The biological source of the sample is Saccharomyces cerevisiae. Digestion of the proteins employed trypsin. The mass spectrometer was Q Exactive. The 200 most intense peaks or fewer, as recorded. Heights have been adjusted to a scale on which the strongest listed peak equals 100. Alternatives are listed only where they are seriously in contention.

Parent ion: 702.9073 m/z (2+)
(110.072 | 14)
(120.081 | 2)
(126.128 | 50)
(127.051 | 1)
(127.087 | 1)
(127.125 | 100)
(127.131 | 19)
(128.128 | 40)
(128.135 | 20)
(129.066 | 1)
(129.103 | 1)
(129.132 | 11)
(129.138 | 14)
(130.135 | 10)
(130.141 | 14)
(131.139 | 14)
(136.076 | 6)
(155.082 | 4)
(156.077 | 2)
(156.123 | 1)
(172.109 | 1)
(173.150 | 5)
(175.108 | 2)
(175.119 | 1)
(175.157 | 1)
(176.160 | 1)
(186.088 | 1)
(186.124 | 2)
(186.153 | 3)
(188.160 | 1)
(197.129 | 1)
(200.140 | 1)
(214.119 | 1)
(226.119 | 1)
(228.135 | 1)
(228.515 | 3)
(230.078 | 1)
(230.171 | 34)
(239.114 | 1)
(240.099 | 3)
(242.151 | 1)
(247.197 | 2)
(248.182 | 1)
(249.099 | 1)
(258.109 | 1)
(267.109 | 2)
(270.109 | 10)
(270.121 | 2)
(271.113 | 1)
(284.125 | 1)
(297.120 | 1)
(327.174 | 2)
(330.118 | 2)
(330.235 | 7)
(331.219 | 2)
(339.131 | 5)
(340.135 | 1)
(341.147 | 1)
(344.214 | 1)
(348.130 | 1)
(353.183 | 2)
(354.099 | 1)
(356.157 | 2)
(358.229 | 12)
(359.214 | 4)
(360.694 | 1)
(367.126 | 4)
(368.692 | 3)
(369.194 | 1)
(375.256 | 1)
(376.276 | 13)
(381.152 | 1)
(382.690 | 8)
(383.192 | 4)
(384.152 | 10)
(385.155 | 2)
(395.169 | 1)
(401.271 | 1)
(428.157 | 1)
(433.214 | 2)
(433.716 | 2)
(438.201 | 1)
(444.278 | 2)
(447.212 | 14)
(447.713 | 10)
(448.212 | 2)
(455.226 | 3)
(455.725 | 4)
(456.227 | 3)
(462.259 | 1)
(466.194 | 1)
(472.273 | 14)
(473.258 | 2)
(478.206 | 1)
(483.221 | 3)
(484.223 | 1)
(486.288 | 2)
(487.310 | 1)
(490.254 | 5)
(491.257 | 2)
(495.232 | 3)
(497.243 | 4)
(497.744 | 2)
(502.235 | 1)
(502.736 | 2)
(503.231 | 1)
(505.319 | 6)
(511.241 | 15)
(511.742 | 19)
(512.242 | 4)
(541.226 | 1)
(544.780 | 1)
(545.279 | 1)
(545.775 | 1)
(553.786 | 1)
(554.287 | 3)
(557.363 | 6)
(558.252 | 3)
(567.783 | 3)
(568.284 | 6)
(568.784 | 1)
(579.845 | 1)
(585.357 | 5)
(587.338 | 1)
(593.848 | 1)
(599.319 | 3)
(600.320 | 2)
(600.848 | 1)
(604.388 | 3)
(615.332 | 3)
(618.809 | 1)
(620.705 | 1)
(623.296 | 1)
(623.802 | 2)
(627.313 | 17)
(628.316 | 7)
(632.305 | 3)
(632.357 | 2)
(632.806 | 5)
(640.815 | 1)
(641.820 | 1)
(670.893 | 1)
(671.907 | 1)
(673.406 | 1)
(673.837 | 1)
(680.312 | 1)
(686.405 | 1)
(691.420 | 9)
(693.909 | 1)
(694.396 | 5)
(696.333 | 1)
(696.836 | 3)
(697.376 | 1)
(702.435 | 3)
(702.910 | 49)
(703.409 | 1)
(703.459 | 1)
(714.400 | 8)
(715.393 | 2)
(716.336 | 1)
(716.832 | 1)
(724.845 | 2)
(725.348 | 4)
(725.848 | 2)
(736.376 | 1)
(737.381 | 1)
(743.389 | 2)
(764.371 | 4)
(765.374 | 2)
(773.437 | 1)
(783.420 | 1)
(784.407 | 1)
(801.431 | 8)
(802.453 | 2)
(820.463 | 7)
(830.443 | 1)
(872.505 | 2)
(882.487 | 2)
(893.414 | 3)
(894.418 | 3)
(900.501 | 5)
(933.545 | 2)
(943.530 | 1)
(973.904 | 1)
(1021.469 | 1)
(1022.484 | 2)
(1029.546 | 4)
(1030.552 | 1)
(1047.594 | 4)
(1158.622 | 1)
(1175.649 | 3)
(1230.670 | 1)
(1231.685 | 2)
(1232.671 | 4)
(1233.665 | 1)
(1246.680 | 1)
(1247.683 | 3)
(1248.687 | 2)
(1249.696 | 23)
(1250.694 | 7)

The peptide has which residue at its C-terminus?
Lysine, i.e. K.

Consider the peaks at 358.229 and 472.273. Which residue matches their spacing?
That is a gap of 114.044, so it matches asparagine (N) (residue mass 114.043).

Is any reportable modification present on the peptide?
Yes, as follows: a TMT 6/10/11-plex tag on the N-terminus and a TMT 6/10/11-plex tag on K8.

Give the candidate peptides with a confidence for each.
(tmt)-QNIESVEK(tmt)
Conf.: near certain

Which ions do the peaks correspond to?
127.125 = tag reporter | 126.128 = tag reporter | 702.910 = precursor++ | 128.128 = tag reporter | 230.171 = whole tag | 128.135 = tag reporter | 127.131 = tag reporter | 472.273 = b2 | 130.141 = tag reporter | 129.138 = tag reporter | 131.139 = tag reporter | 376.276 = y1 | 358.229 = b1 | 129.132 = tag reporter | 130.135 = tag reporter | 691.420 = y4 | 801.431 = b5 | 714.400 = b4 | 820.463 = y5 | 330.235 = a1 | 505.319 = y2 | 557.363 = a3 | 585.357 = b3 | 900.501 = b6 | 694.396 = precursor-NH3++ | 1029.546 = b7 | 1047.594 = y7 | 604.388 = y3 | 933.545 = y6 | 444.278 = a2 | 872.505 = a6 | 882.487 = b6-H2O | 802.453 = y5-H2O | 1030.552 = b7 M+1 | 783.420 = b5-H2O | 686.405 = a4 | 693.909 = precursor-H2O++ | 784.407 = b5-NH3 | 703.409 = precursor++ M+1 | 487.310 = y2-H2O | 773.437 = a5 | 697.376 = b4-NH3 | 673.406 = y4-H2O

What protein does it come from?
Nuclear segregation protein BFR1 (BFR1, P38934), residues 426 to 433.

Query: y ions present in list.
y1, y2, y3, y4, y5, y6 and y7.

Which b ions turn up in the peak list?
b1, b2, b3, b4, b5, b6 and b7.